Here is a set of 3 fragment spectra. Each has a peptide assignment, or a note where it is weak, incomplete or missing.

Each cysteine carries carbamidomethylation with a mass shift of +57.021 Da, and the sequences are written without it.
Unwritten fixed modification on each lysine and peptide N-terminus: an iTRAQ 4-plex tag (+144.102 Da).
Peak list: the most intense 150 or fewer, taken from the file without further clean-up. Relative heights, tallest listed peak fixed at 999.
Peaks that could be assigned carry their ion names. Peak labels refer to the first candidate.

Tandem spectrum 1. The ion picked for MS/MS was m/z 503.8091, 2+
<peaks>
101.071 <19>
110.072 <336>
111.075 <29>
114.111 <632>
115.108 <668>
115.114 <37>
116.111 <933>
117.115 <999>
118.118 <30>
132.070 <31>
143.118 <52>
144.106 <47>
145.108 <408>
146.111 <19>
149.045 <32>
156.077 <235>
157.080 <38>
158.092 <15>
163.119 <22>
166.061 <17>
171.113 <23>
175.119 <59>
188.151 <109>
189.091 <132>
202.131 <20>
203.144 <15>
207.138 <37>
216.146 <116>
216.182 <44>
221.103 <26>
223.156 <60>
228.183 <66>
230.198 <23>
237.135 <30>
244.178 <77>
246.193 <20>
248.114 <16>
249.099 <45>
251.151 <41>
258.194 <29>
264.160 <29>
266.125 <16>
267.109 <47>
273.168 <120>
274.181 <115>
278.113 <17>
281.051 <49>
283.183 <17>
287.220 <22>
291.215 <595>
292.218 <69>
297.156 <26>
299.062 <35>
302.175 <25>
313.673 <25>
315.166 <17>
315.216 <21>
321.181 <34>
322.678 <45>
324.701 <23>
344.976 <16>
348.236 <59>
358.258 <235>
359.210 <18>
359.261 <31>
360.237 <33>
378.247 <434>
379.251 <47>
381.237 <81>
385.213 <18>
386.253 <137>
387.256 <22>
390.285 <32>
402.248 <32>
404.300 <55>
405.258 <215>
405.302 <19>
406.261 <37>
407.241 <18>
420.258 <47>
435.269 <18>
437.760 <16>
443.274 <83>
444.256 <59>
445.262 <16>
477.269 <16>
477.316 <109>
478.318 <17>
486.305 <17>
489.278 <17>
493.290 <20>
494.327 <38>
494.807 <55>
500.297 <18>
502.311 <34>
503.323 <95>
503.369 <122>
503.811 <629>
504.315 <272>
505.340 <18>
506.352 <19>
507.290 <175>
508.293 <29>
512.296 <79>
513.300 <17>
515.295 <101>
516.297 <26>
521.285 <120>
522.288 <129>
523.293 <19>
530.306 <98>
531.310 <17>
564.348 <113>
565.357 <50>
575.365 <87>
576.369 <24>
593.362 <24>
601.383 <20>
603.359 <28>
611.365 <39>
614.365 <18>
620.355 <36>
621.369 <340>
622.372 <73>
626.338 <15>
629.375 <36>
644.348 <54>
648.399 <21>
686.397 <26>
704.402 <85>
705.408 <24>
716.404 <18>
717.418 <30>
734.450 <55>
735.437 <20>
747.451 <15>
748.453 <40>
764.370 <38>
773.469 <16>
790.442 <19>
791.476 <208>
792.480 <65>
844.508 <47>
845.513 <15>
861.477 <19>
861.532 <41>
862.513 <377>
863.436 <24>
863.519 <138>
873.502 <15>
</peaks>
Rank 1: no confident match

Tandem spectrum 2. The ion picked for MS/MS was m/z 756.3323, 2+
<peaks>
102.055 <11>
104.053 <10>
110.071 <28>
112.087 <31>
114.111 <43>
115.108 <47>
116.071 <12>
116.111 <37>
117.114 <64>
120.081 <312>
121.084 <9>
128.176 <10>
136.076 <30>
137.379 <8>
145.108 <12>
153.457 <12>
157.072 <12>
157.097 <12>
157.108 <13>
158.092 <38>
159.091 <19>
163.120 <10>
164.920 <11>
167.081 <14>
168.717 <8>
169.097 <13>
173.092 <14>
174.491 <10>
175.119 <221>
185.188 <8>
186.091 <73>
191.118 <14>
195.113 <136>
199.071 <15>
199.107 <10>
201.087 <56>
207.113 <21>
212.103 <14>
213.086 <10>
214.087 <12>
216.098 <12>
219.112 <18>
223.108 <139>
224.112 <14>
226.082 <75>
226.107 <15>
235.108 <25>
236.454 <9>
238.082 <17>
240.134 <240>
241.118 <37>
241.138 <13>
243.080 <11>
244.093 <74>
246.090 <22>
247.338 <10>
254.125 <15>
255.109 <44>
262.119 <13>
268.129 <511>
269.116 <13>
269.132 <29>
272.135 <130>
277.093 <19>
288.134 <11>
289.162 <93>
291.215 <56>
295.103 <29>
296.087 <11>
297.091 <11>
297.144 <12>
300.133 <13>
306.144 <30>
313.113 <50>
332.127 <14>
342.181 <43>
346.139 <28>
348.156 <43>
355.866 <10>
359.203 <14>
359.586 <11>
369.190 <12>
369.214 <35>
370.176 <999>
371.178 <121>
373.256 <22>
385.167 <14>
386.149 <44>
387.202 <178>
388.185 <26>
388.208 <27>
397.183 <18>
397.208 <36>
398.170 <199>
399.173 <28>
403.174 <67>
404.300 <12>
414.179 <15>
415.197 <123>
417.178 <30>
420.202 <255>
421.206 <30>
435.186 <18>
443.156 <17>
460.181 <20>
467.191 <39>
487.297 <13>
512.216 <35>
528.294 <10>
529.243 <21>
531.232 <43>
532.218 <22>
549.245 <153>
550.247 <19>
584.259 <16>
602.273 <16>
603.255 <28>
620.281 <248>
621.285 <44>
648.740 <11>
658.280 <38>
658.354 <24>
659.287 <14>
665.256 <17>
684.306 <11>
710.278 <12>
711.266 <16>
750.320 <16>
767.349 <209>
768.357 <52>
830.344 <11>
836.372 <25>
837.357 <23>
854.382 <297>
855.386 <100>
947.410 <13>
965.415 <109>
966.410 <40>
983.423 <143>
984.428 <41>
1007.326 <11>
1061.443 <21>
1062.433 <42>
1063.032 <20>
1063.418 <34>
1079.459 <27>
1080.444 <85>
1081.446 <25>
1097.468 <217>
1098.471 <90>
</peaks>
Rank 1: none found

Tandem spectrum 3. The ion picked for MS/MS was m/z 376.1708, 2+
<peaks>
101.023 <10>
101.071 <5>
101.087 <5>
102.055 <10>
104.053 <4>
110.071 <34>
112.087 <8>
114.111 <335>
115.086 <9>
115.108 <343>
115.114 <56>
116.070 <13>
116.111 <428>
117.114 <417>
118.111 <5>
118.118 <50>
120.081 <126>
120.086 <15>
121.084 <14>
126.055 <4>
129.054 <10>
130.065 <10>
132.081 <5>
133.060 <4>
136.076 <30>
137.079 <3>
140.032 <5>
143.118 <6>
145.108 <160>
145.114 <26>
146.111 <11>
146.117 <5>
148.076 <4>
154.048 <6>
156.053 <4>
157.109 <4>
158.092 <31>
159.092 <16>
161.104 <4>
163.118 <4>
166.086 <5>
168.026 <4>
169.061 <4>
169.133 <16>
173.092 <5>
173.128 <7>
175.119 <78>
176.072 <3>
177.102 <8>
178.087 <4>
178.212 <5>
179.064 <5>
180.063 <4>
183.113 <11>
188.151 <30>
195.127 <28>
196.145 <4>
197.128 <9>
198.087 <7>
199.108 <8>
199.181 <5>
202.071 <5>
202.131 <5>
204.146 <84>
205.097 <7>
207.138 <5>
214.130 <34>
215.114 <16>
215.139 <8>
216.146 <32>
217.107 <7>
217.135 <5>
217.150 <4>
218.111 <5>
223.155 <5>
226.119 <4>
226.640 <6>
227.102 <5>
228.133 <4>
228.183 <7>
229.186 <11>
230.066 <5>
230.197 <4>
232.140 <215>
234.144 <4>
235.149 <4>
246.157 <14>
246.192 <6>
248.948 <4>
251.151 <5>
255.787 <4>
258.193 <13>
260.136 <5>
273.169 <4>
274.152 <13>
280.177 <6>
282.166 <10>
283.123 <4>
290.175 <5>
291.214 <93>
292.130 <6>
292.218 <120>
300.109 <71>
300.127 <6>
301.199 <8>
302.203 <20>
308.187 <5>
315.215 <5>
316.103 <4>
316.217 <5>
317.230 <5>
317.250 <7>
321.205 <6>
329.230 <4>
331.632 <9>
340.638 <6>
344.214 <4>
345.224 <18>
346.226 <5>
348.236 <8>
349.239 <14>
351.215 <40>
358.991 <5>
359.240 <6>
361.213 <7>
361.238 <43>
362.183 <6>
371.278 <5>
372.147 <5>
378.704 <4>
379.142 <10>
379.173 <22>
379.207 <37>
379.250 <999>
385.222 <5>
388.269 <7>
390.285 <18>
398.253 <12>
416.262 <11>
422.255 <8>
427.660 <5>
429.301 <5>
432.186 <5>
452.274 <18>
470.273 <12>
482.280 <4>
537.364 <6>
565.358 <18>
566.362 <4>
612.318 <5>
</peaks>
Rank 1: none found

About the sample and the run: Derived from Mus musculus. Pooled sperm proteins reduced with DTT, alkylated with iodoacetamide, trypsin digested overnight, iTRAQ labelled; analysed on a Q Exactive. The sample: material: sperm; itraq mix: Cmtm4 knockout and wild type. The proteins underwent trypsin digestion. Source instrument: Q Exactive.